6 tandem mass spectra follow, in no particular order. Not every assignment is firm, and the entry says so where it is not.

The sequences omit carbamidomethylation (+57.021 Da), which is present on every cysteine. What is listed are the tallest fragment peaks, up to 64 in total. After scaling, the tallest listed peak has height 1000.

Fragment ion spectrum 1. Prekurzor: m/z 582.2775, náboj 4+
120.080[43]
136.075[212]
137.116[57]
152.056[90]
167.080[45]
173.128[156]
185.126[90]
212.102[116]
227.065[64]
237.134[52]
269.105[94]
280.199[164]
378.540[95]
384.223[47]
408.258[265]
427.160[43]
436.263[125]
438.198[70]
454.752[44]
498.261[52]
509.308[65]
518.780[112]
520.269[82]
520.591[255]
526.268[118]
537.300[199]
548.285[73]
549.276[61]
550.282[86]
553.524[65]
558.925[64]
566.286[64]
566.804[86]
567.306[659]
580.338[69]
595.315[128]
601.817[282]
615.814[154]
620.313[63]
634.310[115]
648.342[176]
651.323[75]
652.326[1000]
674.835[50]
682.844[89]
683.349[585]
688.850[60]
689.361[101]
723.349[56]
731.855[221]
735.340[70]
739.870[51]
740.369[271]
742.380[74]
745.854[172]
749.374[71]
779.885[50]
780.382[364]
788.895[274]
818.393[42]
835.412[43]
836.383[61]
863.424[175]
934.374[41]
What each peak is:
185.13 → y1
384.22 → y3
498.26 → y4
595.32 → y5
742.38 → y6
454.75 → y7^2+
518.78 → y8^2+
567.31 → y9^2+
378.54 → y9^3+
558.93 → y13^3+
280.20 → b2
408.26 → b3
537.30 → b4
652.33 → b5
749.37 → b6
863.42 → b7
601.82 → y10-H3PO4^2+
683.35 → y11-H3PO4^2+
740.37 → y12-H3PO4^2+
788.90 → y13-H3PO4^2+
520.27 → b4-NH3
634.31 → b5-H2O
509.31 → a4
212.10 → internal PN
120.08 → imm. F
136.08 → imm. Y
Peptide matches: {"R[Label:13C(6)15N(4)]LQEDPNYS[Phospho]PQR[Label:13C(6)15N(4)]FPNAQR[Label:13C(6)15N(4)]": "99%"}
Intensity explained: 59%
Precursor neutral mass: 2325.081 Da

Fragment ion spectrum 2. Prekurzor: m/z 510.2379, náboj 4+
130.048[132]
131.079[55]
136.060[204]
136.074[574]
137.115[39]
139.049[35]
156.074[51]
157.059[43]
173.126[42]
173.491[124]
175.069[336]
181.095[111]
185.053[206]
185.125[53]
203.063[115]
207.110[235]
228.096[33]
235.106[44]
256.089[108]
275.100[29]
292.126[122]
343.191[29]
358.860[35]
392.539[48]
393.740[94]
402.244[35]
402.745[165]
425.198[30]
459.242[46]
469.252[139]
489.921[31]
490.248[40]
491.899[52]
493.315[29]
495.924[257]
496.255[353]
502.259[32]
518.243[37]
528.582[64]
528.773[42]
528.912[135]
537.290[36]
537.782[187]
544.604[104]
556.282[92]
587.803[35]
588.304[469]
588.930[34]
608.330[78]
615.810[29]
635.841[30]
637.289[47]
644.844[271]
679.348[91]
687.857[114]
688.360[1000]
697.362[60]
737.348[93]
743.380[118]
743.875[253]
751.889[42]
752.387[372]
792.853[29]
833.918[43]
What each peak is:
185.13 → y1
343.19 → y3
518.24 → y8^2+
637.29 → y10^2+
425.20 → y10^3+
737.35 → y12^2+
491.90 → y12^3+
588.93 → y14^3+
203.06 → b2
608.33 → y6-H3PO4
469.25 → y8-H3PO4^2+
537.78 → y9-H3PO4^2+
588.30 → y10-H3PO4^2+
644.84 → y11-H3PO4^2+
688.36 → y12-H3PO4^2+
752.39 → y13-H3PO4^2+
792.85 → y13-NH3^2+
833.92 → y14-H3PO4^2+
185.05 → b2-H2O
256.09 → b3-H2O
175.07 → a2
207.11 → internal AY-CO
235.11 → internal AY
292.13 → internal YQ
136.07 → imm. Y
Peptide matches: {"DSAYQSITHYR[Label:13C(6)15N(4)]PVS[Phospho]ASR[Label:13C(6)15N(4)]": "85%", "DSAYQSITHYR[Label:13C(6)15N(4)]PVSAS[Phospho]R[Label:13C(6)15N(4)]": "15%"}
Intensity explained: 59%
Precursor neutral mass: 2036.922 Da

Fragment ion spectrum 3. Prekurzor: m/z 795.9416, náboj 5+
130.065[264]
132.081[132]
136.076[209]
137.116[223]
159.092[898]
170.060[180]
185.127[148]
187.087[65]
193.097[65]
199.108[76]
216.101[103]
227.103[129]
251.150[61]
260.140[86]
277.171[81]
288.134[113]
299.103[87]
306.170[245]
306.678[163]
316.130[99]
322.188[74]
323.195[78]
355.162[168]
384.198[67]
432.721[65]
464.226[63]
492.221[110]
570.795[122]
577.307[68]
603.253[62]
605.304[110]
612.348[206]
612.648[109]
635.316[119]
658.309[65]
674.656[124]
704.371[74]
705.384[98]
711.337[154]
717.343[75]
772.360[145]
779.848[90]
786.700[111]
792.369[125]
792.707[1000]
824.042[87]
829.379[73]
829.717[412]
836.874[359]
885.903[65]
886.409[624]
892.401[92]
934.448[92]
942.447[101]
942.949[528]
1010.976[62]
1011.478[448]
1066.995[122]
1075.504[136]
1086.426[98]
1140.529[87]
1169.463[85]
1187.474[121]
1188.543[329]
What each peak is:
185.13 → y1
612.35 → y4
306.68 → y4^2+
432.72 → y6^2+
570.80 → y8^2+
635.32 → y9^2+
779.85 → y11^2+
836.87 → y12^2+
886.41 → y13^2+
942.95 → y14^2+
1011.48 → y15^2+
674.66 → y15^3+
1075.50 → y16^2+
717.34 → y16^3+
792.71 → y18^3+
323.20 → b2
658.31 → b5
1067.00 → y16-NH3^2+
306.17 → b2-NH3
1086.43 → b9-H3PO4
1187.47 → b10-H3PO4
199.11 → internal EP-CO
227.10 → internal EP
251.15 → internal HL
260.14 → internal TW-CO
288.13 → internal TW
316.13 → internal WE
355.16 → internal PEQ
492.22 → internal PEQH
605.30 → internal PEQHL
704.37 → internal PEQHLV
136.08 → imm. Y
159.09 → imm. W
Peptide matches: {"WK[Label:13C(6)15N(2)]GYDS[Phospho]EDDTWEPEQHLVNCEEYIHDFNR[Label:13C(6)15N(4)]R[Label:13C(6)15N(4)]": "90%", "WK[Label:13C(6)15N(2)]GYDSEDDT[Phospho]WEPEQHLVNCEEYIHDFNR[Label:13C(6)15N(4)]R[Label:13C(6)15N(4)]": "10%"}
Intensity explained: 65%
Precursor neutral mass: 3974.672 Da

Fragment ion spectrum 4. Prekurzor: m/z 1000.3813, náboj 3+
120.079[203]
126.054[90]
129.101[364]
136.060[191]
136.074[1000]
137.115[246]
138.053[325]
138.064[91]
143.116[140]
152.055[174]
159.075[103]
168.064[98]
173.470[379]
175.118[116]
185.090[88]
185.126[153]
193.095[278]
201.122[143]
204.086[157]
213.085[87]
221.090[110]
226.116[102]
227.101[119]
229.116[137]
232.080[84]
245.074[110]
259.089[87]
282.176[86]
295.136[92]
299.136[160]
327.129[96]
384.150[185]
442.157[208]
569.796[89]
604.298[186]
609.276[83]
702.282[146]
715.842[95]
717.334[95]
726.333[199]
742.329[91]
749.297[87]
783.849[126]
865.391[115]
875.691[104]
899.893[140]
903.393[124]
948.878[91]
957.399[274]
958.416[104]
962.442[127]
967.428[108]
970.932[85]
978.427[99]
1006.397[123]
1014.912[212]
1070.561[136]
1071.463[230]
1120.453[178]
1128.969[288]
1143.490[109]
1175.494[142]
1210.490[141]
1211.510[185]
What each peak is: none
Peptide matches: not identified
Precursor neutral mass: 2998.122 Da

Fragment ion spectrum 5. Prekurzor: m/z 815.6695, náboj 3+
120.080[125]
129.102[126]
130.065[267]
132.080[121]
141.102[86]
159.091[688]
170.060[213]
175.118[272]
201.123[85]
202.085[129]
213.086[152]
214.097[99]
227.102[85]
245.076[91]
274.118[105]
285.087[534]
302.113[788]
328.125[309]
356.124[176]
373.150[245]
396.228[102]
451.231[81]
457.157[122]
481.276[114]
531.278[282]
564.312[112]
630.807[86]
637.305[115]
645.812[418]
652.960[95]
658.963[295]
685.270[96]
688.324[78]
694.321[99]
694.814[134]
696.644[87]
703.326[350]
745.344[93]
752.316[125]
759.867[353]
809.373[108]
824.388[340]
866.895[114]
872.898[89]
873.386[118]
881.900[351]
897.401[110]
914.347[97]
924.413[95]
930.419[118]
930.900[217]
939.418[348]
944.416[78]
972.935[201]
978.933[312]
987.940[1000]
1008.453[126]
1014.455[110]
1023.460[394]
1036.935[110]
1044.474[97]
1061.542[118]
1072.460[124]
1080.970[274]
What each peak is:
175.12 → y1
451.23 → y3
564.31 → y4
396.23 → y6^2+
694.81 → y11^2+
752.32 → y12^2+
873.39 → y14^2+
930.90 → y15^2+
1036.94 → y17^2+
1072.46 → y18^2+
302.11 → b2
373.15 → b3
1061.54 → y9-H3PO4
531.28 → y9-H3PO4^2+
645.81 → y11-H3PO4^2+
703.33 → y12-H3PO4^2+
759.87 → y13-H3PO4^2+
824.39 → y14-H3PO4^2+
881.90 → y15-H3PO4^2+
939.42 → y16-H3PO4^2+
987.94 → y17-H3PO4^2+
1023.46 → y18-H3PO4^2+
1080.97 → y19-H3PO4^2+
274.12 → a2
202.09 → internal NS
213.09 → internal PD
245.08 → internal DE
457.16 → internal PDDE
685.27 → internal PDDELD
120.08 → imm. F
159.09 → imm. W
Peptide matches: {"WDAPDDELDNDNSS[Phospho]ARLFER": "50%", "WDAPDDELDNDNS[Phospho]SARLFER": "45%"}
Precursor neutral mass: 2443.987 Da

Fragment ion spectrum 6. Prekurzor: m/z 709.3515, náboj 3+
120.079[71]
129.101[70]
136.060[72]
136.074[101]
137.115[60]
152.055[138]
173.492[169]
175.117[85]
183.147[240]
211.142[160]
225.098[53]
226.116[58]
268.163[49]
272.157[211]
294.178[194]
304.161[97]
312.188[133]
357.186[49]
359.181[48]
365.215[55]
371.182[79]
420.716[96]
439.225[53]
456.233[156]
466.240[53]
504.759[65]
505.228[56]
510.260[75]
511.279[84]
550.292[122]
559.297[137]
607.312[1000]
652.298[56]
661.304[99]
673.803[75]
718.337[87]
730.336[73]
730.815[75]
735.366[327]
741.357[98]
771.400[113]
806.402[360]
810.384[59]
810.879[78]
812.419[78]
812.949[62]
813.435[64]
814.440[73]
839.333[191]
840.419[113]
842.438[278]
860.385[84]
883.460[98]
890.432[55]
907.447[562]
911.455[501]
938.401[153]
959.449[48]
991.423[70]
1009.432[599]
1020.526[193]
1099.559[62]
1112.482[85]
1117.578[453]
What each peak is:
175.12 → y1
439.23 → y3
510.26 → y4
607.31 → y5
304.16 → y5^2+
735.37 → y6
806.40 → y7
907.45 → y8
1020.53 → y9
1117.58 → y10
559.30 → y10^2+
839.33 → b7
938.40 → b8
1009.43 → b9
505.23 → b9^2+
718.34 → y6-NH3
359.18 → y6-H2O^2+
890.43 → y8-NH3
1099.56 → y10-H2O
550.29 → y10-H2O^2+
741.36 → b7-H3PO4
371.18 → b7-H3PO4^2+
840.42 → b8-H3PO4
420.72 → b8-H3PO4^2+
911.46 → b9-H3PO4
991.42 → b9-H2O
456.23 → b9-H3PO4^2+
504.76 → b10-H3PO4^2+
652.30 → b12-NH3^2+
183.15 → internal PL-CO
211.14 → internal PL
226.12 → internal QP
268.16 → internal VAP
294.18 → internal PLT-H2O
312.19 → internal PLT
511.28 → internal PLTAQ
136.07 → imm. Y
Peptide matches: {"S[Phospho]PPRASYVAPLTAQPATYR": "80%", "SPPRAS[Phospho]YVAPLTAQPATYR": "20%"}
Precursor neutral mass: 2125.033 Da

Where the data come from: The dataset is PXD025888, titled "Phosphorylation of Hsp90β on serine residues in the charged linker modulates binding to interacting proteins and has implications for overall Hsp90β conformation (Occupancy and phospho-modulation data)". Organism(s): Homo sapiens. Measured on Orbitrap Fusion.